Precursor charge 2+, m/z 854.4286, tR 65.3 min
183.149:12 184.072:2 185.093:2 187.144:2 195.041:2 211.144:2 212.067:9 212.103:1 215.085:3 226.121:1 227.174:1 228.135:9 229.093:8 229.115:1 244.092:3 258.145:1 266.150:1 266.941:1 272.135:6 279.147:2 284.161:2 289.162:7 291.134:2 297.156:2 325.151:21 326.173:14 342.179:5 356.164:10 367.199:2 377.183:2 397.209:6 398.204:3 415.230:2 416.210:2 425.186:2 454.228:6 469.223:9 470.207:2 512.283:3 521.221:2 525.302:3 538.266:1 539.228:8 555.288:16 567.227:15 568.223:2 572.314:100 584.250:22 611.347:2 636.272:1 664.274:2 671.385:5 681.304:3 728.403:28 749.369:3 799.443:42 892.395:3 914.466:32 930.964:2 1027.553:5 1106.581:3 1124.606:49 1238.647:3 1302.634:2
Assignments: 289.162 y2 +NR, 572.314 y5 +PSV, 671.385 y6 +V, 728.403 y7 +G, 799.443 y8 +A, 914.466 y9 +D, 1027.553 y10 +I, 1124.606 y11 +P, 1238.647 y12 +N, 356.164 b3 +C[Pyro-carbamidomethyl]VL, 470.207 b4 +N, 584.250 b5 +N, 681.304 b6 +P, 272.135 y2-NH3, 555.288 y5-NH3, 567.227 b5-NH3, 664.274 b6-NH3, 892.395 b8-NH3, 215.085 a2, 183.149 internal PI-CO, 185.093 internal PS, 211.144 internal PI, 212.103 internal NP, 228.135 internal LN, 229.093 internal NN, 244.092 internal DAG, 266.150 internal VPS-H2O, 284.161 internal VPS, 326.173 internal PID, 342.179 internal LNN, 397.209 internal PIDA, 398.204 internal PSVN, 454.228 internal PIDAG
Potential peptides:
- C[Pyro-carbamidomethyl]VLNNPIDAGVPSVNR: 70%

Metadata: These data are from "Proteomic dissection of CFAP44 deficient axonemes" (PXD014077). The sample comes from Leishmania mexicana MHOM/GT/2001/U1103. Sample details: strain: MHOM/GT/2001/U1103 Cas9 T7; material: flagellar skeletons (axonemes) of promastigotes; genotype: parental (Cas9 T7); extract: detergent- and salt-insoluble flagellar skeleton fraction. Digestion: trypsin. The instrument in this experiment was Q Exactive; ions were fragmented by HCD.